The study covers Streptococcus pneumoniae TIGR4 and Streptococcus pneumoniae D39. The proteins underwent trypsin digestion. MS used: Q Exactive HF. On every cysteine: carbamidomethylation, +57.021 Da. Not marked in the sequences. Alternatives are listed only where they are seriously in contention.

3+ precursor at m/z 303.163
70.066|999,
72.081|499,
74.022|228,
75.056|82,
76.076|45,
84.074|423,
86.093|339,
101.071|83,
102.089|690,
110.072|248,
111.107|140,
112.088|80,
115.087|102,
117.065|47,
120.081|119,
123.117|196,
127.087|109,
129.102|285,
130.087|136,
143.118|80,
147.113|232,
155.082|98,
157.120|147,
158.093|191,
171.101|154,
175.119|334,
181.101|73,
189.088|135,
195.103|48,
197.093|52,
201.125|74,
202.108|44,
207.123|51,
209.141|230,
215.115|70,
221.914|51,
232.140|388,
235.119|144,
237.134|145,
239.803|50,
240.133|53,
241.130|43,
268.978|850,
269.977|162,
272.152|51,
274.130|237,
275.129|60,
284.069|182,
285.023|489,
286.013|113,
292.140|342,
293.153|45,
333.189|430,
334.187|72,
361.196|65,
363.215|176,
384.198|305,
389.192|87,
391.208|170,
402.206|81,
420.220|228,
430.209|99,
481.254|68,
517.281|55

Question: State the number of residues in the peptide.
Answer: 9 residues long.

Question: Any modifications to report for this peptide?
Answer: No modifications to list.

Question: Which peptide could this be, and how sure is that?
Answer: GPHVPSTGR (near certain)

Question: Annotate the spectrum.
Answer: {"y1 +R": 175.119, "y2 +G": 232.140, "y3 +T": 333.189, "y4 +S": 420.220, "b2 +GP": 155.082, "b3 +H": 292.140, "b4 +V": 391.208, "y1-NH3": 158.093, "y2-NH3": 215.115, "y4-H2O": 402.206, "b3-H2O": 274.130, "a2": 127.087, "a4": 363.215, "internal PHV": 334.187, "P immonium": 70.066, "V immonium": 72.081, "H immonium": 110.072, "R-NH3 immonium": 112.088}